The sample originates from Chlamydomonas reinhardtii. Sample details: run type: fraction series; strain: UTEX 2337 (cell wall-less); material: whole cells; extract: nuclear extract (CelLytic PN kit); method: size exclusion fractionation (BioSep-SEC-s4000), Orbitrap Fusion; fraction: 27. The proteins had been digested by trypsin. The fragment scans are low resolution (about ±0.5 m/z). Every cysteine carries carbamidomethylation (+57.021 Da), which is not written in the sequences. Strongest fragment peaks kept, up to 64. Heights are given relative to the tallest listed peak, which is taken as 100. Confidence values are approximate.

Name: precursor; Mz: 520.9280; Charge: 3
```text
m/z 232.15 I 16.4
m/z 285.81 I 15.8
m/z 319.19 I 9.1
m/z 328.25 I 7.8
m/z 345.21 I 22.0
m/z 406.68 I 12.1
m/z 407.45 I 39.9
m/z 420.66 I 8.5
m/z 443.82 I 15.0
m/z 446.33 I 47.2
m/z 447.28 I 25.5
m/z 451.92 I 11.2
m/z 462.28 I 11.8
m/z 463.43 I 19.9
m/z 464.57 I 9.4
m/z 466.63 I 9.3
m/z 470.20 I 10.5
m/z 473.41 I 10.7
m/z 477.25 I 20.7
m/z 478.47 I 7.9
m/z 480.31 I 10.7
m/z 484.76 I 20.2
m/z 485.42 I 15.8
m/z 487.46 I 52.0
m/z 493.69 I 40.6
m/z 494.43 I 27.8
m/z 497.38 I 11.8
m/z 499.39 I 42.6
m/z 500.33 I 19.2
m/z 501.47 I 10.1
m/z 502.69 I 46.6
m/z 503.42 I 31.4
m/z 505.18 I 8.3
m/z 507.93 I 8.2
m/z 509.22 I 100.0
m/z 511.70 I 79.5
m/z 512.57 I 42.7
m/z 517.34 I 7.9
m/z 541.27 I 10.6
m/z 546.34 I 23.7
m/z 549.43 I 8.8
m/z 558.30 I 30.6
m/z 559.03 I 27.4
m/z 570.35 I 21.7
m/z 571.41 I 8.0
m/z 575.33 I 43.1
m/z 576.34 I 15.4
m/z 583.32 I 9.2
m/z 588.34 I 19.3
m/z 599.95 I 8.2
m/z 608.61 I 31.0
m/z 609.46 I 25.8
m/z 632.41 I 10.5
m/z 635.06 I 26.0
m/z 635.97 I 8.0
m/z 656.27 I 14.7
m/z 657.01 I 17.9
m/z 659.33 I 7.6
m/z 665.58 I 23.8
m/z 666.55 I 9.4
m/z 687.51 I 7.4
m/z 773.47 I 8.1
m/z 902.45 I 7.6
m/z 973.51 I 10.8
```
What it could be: {"KDSMLPDDAAATLGR": "99%"}
Chemical formula: C64H109N19O24S
Monoisotopic mass: 1559.7614 Da
Matched intensity: 33%
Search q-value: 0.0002
Taxon: Chlamydomonas reinhardtii
Neutral mass: 1559.762 Da
Order not fixed by the main ion series: K1-M4, P6-D8, G14-R15
Explained peaks:
```text
m/z 232.15 I 16.4 = y2
m/z 285.81 I 15.8 = unassigned
m/z 319.19 I 9.1 = unassigned
m/z 328.25 I 7.8 = y3-NH3
m/z 345.21 I 22.0 = y3
m/z 406.68 I 12.1 = unassigned
m/z 407.45 I 39.9 = unassigned
m/z 420.66 I 8.5 = unassigned
m/z 443.82 I 15.0 = unassigned
m/z 446.33 I 47.2 = y4
m/z 447.28 I 25.5 = unassigned
m/z 451.92 I 11.2 = b8^2
m/z 462.28 I 11.8 = b4
m/z 463.43 I 19.9 = unassigned
m/z 464.57 I 9.4 = unassigned
m/z 466.63 I 9.3 = unassigned
m/z 470.20 I 10.5 = unassigned
m/z 473.41 I 10.7 = unassigned
m/z 477.25 I 20.7 = unassigned
m/z 478.47 I 7.9 = unassigned
m/z 480.31 I 10.7 = unassigned
m/z 484.76 I 20.2 = unassigned
m/z 485.42 I 15.8 = unassigned
m/z 487.46 I 52.0 = b9^2
m/z 493.69 I 40.6 = y10^2
m/z 494.43 I 27.8 = unassigned
m/z 497.38 I 11.8 = unassigned
m/z 499.39 I 42.6 = unassigned
m/z 500.33 I 19.2 = unassigned
m/z 501.47 I 10.1 = unassigned
m/z 502.69 I 46.6 = unassigned
m/z 503.42 I 31.4 = unassigned
m/z 505.18 I 8.3 = unassigned
m/z 507.93 I 8.2 = unassigned
m/z 509.22 I 100.0 = unassigned
m/z 511.70 I 79.5 = unassigned
m/z 512.57 I 42.7 = unassigned
m/z 517.34 I 7.9 = y5
m/z 541.27 I 10.6 = unassigned
m/z 546.34 I 23.7 = unassigned
m/z 549.43 I 8.8 = b11-H2O^2
m/z 558.30 I 30.6 = b11^2
m/z 559.03 I 27.4 = unassigned
m/z 570.35 I 21.7 = y6-H2O
m/z 571.41 I 8.0 = unassigned
m/z 575.33 I 43.1 = b5
m/z 576.34 I 15.4 = b5 isotope
m/z 583.32 I 9.2 = unassigned
m/z 588.34 I 19.3 = y6
m/z 599.95 I 8.2 = b12-H2O^2
m/z 608.61 I 31.0 = b12^2
m/z 609.46 I 25.8 = unassigned
m/z 632.41 I 10.5 = unassigned
m/z 635.06 I 26.0 = unassigned
m/z 635.97 I 8.0 = unassigned
m/z 656.27 I 14.7 = unassigned
m/z 657.01 I 17.9 = unassigned
m/z 659.33 I 7.6 = unassigned
m/z 665.58 I 23.8 = b13^2
m/z 666.55 I 9.4 = unassigned
m/z 687.51 I 7.4 = unassigned
m/z 773.47 I 8.1 = unassigned
m/z 902.45 I 7.6 = b8
m/z 973.51 I 10.8 = b9
```